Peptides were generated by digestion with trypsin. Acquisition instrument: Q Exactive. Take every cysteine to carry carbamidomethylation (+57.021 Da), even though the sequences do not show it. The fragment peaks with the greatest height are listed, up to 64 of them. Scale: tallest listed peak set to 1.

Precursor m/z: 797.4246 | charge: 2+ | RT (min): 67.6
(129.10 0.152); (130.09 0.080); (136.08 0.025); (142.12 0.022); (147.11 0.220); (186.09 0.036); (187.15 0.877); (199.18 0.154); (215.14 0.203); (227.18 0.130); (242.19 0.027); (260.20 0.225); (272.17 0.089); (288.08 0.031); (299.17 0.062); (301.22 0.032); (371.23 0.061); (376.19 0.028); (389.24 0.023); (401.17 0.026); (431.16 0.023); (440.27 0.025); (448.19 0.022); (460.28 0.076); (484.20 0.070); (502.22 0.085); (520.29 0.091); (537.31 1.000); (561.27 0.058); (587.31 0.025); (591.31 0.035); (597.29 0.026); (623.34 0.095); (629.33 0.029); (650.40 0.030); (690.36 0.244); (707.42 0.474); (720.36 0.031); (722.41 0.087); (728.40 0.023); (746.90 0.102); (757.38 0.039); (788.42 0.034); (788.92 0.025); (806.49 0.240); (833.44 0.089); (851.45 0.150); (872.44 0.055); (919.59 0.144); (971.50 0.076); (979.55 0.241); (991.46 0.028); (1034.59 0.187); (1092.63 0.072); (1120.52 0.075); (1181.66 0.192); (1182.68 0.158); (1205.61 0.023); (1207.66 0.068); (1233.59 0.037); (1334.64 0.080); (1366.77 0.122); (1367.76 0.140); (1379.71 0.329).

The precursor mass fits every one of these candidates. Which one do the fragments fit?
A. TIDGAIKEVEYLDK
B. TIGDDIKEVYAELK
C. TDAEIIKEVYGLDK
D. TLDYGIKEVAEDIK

Select B (TIGDDIKEVYAELK). b and y ions matched to peaks: 6 for A, 19 for B, 2 for C and 7 for D.

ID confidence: confident, 99%
Marked peaks: 187.15 -> a2, 1379.71 -> y12, 690.36 -> y12++, 979.55 -> y8, 260.20 -> y2, 147.11 -> y1, 215.14 -> b2, 129.10 -> y1-H2O, 851.45 -> y7, 746.90 -> y13++, 623.34 -> y5, 833.44 -> y7-H2O, 722.41 -> y6, 502.22 -> b5, 130.09 -> y1-NH3, 1334.64 -> b12, 460.28 -> y4, 971.50 -> b9, 1092.63 -> y9, 484.20 -> b5-H2O, 1207.66 -> y10, 371.23 -> y3-H2O, 872.44 -> b8, 788.42 -> parent-H2O++, 288.08 -> int. GDD, 242.19 -> y2-H2O, 401.17 -> int. IGDD, 597.29 -> b6-H2O, 136.08 -> Y immonium, 788.92 -> parent-NH3++, 1205.61 -> b11, 389.24 -> y3
Apparently also in the isolation window: LLGQFDLVGIPPAPR (2+), giving 227.18 -> b2, 272.17 -> y2, 537.31 -> y5, 650.40 -> y6, 707.42 -> y7, 806.49 -> y8